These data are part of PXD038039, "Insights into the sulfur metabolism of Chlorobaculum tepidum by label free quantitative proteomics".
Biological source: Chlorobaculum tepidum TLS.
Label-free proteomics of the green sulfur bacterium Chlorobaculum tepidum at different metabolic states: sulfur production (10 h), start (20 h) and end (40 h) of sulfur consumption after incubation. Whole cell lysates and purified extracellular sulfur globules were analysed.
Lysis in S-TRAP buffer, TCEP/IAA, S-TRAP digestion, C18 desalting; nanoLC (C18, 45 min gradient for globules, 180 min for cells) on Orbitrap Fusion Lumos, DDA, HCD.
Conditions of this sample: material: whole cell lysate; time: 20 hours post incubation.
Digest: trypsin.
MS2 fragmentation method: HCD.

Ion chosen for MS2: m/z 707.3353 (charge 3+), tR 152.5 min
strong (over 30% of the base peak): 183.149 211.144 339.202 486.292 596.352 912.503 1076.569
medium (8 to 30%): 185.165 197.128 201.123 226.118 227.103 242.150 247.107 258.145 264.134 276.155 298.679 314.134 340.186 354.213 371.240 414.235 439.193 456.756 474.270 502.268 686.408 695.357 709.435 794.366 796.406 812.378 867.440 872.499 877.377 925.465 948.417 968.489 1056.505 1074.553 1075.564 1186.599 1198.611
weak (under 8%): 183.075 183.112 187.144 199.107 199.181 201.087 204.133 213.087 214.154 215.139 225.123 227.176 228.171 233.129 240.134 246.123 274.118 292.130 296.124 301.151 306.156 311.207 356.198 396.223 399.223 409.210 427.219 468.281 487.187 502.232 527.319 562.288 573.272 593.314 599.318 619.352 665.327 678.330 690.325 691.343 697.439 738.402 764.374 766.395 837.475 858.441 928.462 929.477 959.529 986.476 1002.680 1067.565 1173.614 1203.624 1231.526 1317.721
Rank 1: (-17.03)-QIM(+15.99)ELM(+15.99)DAVDSYIPQPVR - 0.90
PTMs: cyclisation to pyroglutamate on the N-terminus, oxidation on M3 and oxidation on M6 | Molecular formula: C92H146N22O31S2 | Calculated monoisotopic mass: 2118.9966 Da | Explained intensity: 14% | Bond coverage: 8 of 17 | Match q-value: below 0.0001 | From protein: Elongation factor Tu (tuf, Q8KAH0) | Species: Chlorobaculum tepidum | Observed mass: 2118.984 Da
Fragment annotation:
y3	371.240
y5	596.352
y5²⁺	298.679
y6	709.435
y7	872.499
y8	959.529
y9	1074.553
y10	1173.614
b2	225.123
y3-NH3	354.213
a2	197.128